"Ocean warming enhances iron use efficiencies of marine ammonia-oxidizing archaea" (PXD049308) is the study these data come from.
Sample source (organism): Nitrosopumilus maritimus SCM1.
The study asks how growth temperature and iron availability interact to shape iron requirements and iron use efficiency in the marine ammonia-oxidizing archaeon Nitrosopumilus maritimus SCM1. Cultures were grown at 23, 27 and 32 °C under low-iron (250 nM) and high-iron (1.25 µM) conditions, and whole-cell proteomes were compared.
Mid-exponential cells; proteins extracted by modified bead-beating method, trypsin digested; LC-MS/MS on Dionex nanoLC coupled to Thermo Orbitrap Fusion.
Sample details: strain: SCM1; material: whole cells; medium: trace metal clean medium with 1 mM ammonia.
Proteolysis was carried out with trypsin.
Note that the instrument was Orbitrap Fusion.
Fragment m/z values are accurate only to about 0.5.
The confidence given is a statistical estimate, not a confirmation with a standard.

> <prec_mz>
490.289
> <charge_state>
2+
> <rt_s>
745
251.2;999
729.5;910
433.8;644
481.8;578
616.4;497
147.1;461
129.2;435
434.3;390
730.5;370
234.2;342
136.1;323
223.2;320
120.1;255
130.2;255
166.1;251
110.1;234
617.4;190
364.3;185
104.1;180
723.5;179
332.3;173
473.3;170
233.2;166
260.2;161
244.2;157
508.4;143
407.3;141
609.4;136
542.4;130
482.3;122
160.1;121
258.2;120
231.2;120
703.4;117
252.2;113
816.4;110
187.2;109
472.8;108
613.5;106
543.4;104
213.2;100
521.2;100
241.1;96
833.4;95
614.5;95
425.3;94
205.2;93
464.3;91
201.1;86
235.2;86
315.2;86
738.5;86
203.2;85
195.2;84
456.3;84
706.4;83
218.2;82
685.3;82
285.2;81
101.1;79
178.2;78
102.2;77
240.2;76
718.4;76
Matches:
1) LHLGNINAK: very high, 99%
Share of listed intensity explained: 47%
Bond coverage: 6 of 8
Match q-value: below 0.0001
Taxon: Nitrosopumilus maritimus
Measured neutral mass: 978.563 Da
Stretches of unproven order: G4-I6
Peak assignments: y_1 147.1, y_2 218.2, y_3 332.3, y_6 616.4, y_7 729.5, y_8²⁺ 433.8, b_2 251.2, b_3 364.3, y_1-H2O 129.2, y_2-NH3 201.1, y_3-NH3 315.2, b_2-H2O 233.2, b_8-NH3 816.4, a_2 223.2, H immonium 110.1, y_6+i 617.4, y_7+i 730.5